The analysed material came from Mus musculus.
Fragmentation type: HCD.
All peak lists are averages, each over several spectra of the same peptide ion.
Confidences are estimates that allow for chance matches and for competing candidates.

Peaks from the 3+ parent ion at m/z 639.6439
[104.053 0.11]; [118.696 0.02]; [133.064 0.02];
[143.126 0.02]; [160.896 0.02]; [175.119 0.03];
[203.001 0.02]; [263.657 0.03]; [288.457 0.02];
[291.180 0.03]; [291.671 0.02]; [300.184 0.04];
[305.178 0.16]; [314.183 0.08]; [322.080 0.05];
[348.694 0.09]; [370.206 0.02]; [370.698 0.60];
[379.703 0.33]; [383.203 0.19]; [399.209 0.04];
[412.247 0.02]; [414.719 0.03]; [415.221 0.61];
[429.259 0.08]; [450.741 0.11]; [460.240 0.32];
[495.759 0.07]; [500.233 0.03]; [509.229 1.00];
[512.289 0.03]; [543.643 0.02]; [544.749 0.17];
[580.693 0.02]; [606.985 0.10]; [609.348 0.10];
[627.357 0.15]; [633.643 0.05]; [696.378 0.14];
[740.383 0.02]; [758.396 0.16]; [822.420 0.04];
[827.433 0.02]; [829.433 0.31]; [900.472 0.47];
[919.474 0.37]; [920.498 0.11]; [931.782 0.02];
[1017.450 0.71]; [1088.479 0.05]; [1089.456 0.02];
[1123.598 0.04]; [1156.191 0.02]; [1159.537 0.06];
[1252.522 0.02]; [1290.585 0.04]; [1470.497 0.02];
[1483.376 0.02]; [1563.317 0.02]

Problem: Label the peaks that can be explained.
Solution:
175.12	y1+ +R
399.21	y3+ +SH
512.29	y4+ +L
696.38	y6+ +PS
348.69	y6++
1017.45	y9+ +PGS[+79.9663]
509.23	y9++
1088.48	y10+ +A
544.75	y10++
1159.54	y11+ +A
429.26	b3+ +[+144.1021]-AVN
627.36	b5+ +PT
758.40	b6+ +M
829.43	b7+ +A
900.47	b8+ +A
383.20	y7-H3PO4++
822.42	y8-H3PO4+
919.47	y9-H3PO4+
460.24	y9-H3PO4++
495.76	y10-H3PO4++
609.35	b5-H2O+
740.38	b6-H2O+
606.99	prec-H3PO4+++
633.64	prec-H2O+++
322.08	internal PGS[+79.9663]
104.05	Imm-M

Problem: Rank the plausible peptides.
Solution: [+144.1021]-AVNPTMAAPGS[+79.9663]PSLSHR
ID confidence: confident

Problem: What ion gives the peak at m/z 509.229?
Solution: The peak at m/z 509.229 is y9++: the last 9 residues (PGSPSLSHR), charge 2+.

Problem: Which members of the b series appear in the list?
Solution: b3, b5, b6, b7 and b8.

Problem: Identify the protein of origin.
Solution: Tensin-1 (Tns1, E9Q0S6), residues 1353 to 1369.

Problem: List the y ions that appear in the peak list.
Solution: y1, y3, y4, y6, y9, y10 and y11.